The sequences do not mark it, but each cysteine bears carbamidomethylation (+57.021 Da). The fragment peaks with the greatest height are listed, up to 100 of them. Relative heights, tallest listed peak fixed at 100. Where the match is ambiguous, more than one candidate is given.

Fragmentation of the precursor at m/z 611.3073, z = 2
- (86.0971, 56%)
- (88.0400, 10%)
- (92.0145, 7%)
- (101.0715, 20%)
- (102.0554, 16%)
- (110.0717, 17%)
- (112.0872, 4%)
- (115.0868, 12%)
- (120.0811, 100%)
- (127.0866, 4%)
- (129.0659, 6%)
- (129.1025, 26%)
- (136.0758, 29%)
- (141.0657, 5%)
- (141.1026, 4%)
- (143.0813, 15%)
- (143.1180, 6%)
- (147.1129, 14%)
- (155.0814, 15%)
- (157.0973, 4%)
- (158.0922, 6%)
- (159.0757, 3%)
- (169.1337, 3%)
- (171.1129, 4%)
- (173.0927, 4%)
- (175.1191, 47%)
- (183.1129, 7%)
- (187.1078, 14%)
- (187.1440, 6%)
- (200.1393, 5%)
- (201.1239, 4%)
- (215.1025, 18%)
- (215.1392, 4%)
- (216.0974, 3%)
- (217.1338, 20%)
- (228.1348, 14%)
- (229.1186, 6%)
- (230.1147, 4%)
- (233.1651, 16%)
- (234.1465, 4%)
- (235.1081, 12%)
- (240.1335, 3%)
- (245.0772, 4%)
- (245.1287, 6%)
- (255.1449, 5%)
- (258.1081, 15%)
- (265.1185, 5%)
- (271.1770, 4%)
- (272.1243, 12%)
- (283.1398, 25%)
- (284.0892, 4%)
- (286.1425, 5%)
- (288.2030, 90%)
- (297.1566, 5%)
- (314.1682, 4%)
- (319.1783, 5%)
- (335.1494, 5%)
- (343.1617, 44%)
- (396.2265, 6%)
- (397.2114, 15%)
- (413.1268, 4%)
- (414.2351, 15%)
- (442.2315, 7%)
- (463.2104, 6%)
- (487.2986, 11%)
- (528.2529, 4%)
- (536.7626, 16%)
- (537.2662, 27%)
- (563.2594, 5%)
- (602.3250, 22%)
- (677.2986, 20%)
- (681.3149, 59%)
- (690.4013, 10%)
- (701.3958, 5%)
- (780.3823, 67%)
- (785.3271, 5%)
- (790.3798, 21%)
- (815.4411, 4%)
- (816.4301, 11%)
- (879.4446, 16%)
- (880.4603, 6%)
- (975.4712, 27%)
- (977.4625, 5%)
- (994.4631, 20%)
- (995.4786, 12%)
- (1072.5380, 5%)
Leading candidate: AGVDVVAFQCR
P(correct): 0.99
Other contenders: none
PTMs: only the fixed ones
Matched intensity: 36%
Organism: Phaeocystis antarctica
Observed mass: 1220.600 Da
Cleavage: one end was not made by the enzyme
Assignments:
y1	175.1191
y2	335.1494
y3	463.2104
y5	681.3149
y6	780.3823
y7	879.4446
b2	129.0659
b3	228.1348
b4	343.1617
b5	442.2315
y1-NH3	158.0922
a2	101.0715
a3	200.1393
a5	414.2351
int. GVD	272.1243
imm D	88.0400
imm R-NH3	112.0872
imm F	120.0811

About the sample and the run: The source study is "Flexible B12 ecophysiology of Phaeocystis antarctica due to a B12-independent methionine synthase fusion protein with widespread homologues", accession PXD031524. The sample derives from Phaeocystis antarctica. Tryptic digests of culture proteins; trap and C18 reverse-phase nano-LC (140 min gradient) on a Q Exactive Orbitrap, data-dependent top-10 MS2, label-free. Enzyme: trypsin. Instrument for these spectra: Q Exactive.